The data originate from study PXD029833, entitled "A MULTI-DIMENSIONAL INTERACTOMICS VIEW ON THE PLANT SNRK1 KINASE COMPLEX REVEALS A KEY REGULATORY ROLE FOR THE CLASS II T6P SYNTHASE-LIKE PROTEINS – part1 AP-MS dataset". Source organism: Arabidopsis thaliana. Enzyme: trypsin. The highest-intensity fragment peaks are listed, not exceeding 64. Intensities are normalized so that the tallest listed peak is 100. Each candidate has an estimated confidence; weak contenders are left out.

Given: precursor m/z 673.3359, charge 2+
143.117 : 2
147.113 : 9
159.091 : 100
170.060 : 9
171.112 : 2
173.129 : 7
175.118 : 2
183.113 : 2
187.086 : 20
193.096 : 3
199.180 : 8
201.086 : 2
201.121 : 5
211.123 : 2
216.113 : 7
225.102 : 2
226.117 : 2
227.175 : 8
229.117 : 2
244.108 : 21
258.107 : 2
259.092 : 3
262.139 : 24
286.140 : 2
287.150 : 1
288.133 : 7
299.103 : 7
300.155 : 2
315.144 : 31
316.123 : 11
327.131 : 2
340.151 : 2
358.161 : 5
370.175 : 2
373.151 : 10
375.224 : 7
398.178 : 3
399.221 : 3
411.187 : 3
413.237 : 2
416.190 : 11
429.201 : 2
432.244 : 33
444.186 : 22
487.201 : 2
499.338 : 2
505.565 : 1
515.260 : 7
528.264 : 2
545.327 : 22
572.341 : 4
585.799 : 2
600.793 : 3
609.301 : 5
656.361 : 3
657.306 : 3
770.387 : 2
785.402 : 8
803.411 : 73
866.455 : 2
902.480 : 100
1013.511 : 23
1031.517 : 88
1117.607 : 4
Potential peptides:
- AGWEVEELGIDK, 99%
Modifications: none | Elemental formula: C60H92N14O21 | Monoisotopic mass: 1344.6561 Da | Precursor error: +0.8 ppm | Intensity explained: 82% | Bond coverage: 9 of 11 | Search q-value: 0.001
Fragment ions:
143.117 : 2 (internal LG-CO)
147.113 : 9 (y1)
159.091 : 100 (W immonium)
170.060 : 9 (unassigned)
171.112 : 2 (internal LG)
173.129 : 7 (unassigned)
175.118 : 2 (unassigned)
183.113 : 2 (unassigned)
187.086 : 20 (unassigned)
193.096 : 3 (unassigned)
199.180 : 8 (unassigned)
201.086 : 2 (unassigned)
201.121 : 5 (internal EV-CO)
211.123 : 2 (unassigned)
216.113 : 7 (internal GW-CO)
225.102 : 2 (unassigned)
226.117 : 2 (unassigned)
227.175 : 8 (unassigned)
229.117 : 2 (internal EV)
244.108 : 21 (internal GW)
258.107 : 2 (unassigned)
259.092 : 3 (internal EE)
262.139 : 24 (y2)
286.140 : 2 (internal GID)
287.150 : 1 (a3)
288.133 : 7 (unassigned)
299.103 : 7 (unassigned)
300.155 : 2 (internal ELG)
315.144 : 31 (b3)
316.123 : 11 (unassigned)
327.131 : 2 (unassigned)
340.151 : 2 (internal EVE-H2O)
358.161 : 5 (internal EVE)
370.175 : 2 (unassigned)
373.151 : 10 (internal GWE)
375.224 : 7 (y3)
398.178 : 3 (unassigned)
399.221 : 3 (internal LGID)
411.187 : 3 (unassigned)
413.237 : 2 (internal ELGI)
416.190 : 11 (a4)
429.201 : 2 (unassigned)
432.244 : 33 (y4)
444.186 : 22 (b4)
487.201 : 2 (internal EVEE)
499.338 : 2 (unassigned)
505.565 : 1 (unassigned)
515.260 : 7 (unassigned)
528.264 : 2 (unassigned)
545.327 : 22 (y5)
572.341 : 4 (unassigned)
585.799 : 2 (unassigned)
600.793 : 3 (y10-NH3(2+))
609.301 : 5 (y10(2+))
656.361 : 3 (y6-H2O)
657.306 : 3 (unassigned)
770.387 : 2 (unassigned)
785.402 : 8 (y7-H2O)
803.411 : 73 (y7)
866.455 : 2 (unassigned)
902.480 : 100 (y8)
1013.511 : 23 (y9-H2O)
1031.517 : 88 (y9)
1117.607 : 4 (unassigned)